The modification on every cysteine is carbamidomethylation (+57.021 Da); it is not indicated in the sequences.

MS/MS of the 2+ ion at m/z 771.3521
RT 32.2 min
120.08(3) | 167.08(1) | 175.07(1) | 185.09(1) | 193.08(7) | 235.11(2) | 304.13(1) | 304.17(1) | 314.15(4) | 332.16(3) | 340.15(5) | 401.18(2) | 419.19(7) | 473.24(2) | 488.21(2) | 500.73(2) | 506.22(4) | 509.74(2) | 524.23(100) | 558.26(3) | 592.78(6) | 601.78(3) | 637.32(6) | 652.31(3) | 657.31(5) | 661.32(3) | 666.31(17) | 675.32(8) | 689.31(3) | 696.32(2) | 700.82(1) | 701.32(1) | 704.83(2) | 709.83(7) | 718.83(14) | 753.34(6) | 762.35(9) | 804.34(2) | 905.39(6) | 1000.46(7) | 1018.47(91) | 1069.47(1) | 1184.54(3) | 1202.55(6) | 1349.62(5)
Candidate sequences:
- KQSESEDTLPSFSS - 99%
Elemental formula: C64H100N16O28; Calculated mass: 1540.6893 Da; Precursor mass error: +0.2 ppm; Bond coverage: 9 of 13; Order not fixed by the main ion series: K1-E4, S5-E6
Fragment assignments:
| m/z | ion |
|---|---|
| 524.23 | y5 |
| 1018.47 | b9 |
| 666.31 | b12-18(2+) |
| 718.83 | b13(2+) |
| 762.35 | prec-18(2+) |
| 675.32 | b12(2+) |
| 193.08 | y2 |
| 419.19 | internal PSFS |
| 709.83 | b13-18(2+) |
| 1000.46 | b9-18 |
| 1202.55 | b11 |
| 905.39 | b8 |
| 637.32 | y6 |
| 592.78 | b11-18(2+) |
| 1349.62 | b12 |
| 340.15 | y3 |
| 506.22 | y5-18 |
| 314.15 | internal PSF-18 |
| 120.08 | Imm-F |
| 661.32 | a6 |
| 332.16 | internal PSF |
| 601.78 | b11(2+) |
| 1184.54 | b11-18 |
| 689.31 | b6 |
| 558.26 | b10(2+) |
| 509.74 | b9(2+) |
| 804.34 | b7 |
| 235.11 | internal SF |
| 473.24 | b4 |
| 500.73 | b9-18(2+) |
| 185.09 | internal PS |
| 175.07 | y2-18 |
| 167.08 | internal PS-18 |
| 1069.47 | y10 |

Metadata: Fragmentation: HCD. Origin: chemical peptide synthesis.